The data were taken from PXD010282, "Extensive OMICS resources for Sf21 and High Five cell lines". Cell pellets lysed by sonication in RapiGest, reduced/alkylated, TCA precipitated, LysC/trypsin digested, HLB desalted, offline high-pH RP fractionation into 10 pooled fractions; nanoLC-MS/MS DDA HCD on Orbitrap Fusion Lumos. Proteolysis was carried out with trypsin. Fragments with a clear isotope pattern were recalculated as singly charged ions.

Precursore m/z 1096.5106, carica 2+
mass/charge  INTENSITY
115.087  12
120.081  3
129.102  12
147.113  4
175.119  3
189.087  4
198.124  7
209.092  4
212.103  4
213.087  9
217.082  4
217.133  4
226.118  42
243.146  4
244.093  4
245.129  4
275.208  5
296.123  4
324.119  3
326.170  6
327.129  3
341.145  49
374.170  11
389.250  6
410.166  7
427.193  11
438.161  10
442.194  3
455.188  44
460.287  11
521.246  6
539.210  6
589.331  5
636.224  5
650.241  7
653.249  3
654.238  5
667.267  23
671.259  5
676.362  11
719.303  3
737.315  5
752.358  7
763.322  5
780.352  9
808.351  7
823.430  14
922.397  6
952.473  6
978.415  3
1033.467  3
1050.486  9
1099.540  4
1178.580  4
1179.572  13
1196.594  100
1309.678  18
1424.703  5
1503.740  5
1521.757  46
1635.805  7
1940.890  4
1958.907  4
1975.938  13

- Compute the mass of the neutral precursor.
  2191.007 Da; that is (m/z − 1.00728) times 2.

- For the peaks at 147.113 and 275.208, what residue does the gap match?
  The residue mass of lysine (K) is 128.095, which matches the gap of 128.095.

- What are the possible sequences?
  DTPQDNPDIPFEFSEANKK
Confidence: 0.99

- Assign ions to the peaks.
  [(147.113, "y1"), (275.208, "y2"), (389.250, "y3"), (460.287, "y4"), (589.331, "y5"), (676.362, "y6"), (823.430, "y7"), (952.473, "y8"), (1099.540, "y9"), (1196.594, "y10"), (1309.678, "y11"), (1424.703, "y12"), (1521.757, "y13"), (1635.805, "y14"), (1975.938, "y17"), (217.082, "b2"), (442.194, "b4"), (671.259, "b6"), (129.102, "y1-H2O"), (1178.580, "y10-H2O"), (1179.572, "y10-NH3"), (1503.740, "y13-H2O"), (1958.907, "y17-NH3"), (296.123, "b3-H2O"), (539.210, "b5-H2O"), (653.249, "b6-H2O"), (654.238, "b6-NH3"), (978.415, "b9-H2O"), (189.087, "a2"), (198.124, "int. PQ-CO"), (212.103, "int. NP"), (213.087, "int. PD"), (217.133, "int. PF-CO"), (226.118, "int. PQ"), (243.146, "int. NK"), (244.093, "int. QD"), (245.129, "int. PF"), (326.170, "int. PDI"), (327.129, "int. DNP"), (341.145, "int. PQD"), (374.170, "int. PFE"), (455.188, "int. PQDN"), (667.267, "int. PQDNPD"), (737.315, "int. PFEFSE"), (120.081, "F immonium")]

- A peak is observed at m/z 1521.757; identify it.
  The signal at m/z 1521.757 is annotated y13: the last 13 residues (PDIPFEFSEANKK), charge 1+.